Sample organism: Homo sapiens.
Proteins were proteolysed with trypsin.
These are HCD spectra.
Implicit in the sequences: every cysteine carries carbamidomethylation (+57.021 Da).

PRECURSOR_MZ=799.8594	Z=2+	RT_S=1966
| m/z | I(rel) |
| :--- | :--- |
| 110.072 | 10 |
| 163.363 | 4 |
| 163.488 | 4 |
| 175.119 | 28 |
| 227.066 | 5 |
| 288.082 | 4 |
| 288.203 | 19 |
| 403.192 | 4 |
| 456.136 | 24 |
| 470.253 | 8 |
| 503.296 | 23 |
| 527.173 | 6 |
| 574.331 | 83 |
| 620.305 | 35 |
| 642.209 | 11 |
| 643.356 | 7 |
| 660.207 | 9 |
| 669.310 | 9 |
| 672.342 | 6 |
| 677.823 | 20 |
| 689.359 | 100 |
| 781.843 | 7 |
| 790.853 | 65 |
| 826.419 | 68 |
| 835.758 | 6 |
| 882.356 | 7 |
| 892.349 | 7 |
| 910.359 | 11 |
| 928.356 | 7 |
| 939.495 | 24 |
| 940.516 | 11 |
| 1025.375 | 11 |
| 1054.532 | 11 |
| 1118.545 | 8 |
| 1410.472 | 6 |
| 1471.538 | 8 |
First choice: EDDGGADLHN[Deamidated]ATNLR (near certain, 99%)
Modifications: deamidation on N10; Formula: C63H99N21O28; Calculated monoisotopic mass: 1597.6968 Da; Precursor error: +4.6 ppm; From protein: Uncharacterized protein KIAA0930 (KIAA0930, Q6ICG6); Residues: 334-348; Protein's organism: Homo sapiens; Neutral mass: 1597.704 Da; Order not fixed by the main ion series: E1-D2, G4-A6, T12-N13
Assigned peaks:
m/z 110.07: imm H
m/z 175.12: y1
m/z 227.07: b2-H2O
m/z 288.08: int(DDG)
m/z 288.20: y2
m/z 456.14: b5-H2O
m/z 470.25: y8++
m/z 503.30: y4
m/z 527.17: b6-H2O
m/z 574.33: y5
m/z 620.31: y12++
m/z 642.21: b7-H2O
m/z 660.21: b7
m/z 669.31: y13-NH3++
m/z 672.34: y6-NH3
m/z 677.82: y13++
m/z 689.36: y6
m/z 790.85: prec-H2O++
m/z 826.42: y7
m/z 882.36: a9
m/z 892.35: b9-H2O
m/z 910.36: b9
m/z 939.50: y8
m/z 1025.38: b10
m/z 1054.53: y9